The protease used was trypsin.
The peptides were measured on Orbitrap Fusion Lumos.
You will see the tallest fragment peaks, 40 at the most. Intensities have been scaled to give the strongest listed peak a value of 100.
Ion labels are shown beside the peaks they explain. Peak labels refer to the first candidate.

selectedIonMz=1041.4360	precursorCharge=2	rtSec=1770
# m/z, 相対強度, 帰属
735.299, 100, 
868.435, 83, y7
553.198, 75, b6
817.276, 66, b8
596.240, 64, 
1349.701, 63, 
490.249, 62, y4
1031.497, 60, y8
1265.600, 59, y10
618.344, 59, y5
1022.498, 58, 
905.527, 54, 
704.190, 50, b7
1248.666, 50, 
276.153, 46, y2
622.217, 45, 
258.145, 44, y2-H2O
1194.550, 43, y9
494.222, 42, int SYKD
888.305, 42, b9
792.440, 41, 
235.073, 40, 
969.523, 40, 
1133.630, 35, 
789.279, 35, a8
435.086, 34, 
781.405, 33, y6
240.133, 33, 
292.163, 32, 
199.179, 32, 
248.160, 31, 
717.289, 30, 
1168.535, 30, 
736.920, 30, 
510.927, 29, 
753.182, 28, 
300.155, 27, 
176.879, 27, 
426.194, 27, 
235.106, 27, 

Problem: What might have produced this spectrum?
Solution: DGGEGHC[Trioxidation]LAYYSYKDVEK 90%